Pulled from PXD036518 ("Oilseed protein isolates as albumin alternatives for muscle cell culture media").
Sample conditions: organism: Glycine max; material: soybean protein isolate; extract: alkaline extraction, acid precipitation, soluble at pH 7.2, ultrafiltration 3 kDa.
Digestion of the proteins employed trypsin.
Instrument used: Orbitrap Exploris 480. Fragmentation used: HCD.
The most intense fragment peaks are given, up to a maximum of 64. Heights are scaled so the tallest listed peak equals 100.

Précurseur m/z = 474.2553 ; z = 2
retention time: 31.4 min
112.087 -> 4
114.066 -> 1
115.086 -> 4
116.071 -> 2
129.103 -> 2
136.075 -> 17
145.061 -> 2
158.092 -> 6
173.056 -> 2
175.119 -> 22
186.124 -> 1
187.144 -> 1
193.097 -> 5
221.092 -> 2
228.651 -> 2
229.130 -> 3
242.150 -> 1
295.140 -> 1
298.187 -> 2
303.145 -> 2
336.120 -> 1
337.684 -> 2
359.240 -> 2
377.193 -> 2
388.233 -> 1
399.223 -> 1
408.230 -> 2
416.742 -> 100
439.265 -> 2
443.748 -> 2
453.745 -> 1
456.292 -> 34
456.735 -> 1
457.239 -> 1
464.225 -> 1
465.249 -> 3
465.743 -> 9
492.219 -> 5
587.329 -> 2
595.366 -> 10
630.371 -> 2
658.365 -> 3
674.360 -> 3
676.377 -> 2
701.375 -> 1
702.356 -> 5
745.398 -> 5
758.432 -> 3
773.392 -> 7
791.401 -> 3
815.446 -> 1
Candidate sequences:
* DGYRPIAR, probability 0.99
PTMs: none | Formula: C41H66N14O12 | Monoisotopic mass: 946.4985 Da | Intensity explained: 89% | Bond coverage: 7 of 7 | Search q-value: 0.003 | Precursor neutral mass: 946.496 Da | Order taken from the database: none
Identified fragments:
mz,ion
175.119,y1
359.240,y3
456.292,y4
228.651,y4++
388.233,y6++
416.742,y7++
173.056,b2
336.120,b3
492.219,b4
295.140,b5++
702.356,b6
773.392,b7
158.092,y1-NH3
229.130,y2-NH3
439.265,y4-NH3
595.366,y5-NH3
298.187,y5-NH3++
758.432,y6-NH3
815.446,y7-NH3
408.230,y7-NH3++
145.061,a2
464.225,a4
674.360,a6
745.398,a7
465.249,precursor-H2O++
465.743,precursor-NH3++
193.097,GY-CO internal
221.092,GY internal
377.193,GYR internal
112.087,Imm-R-NH3
136.075,Imm-Y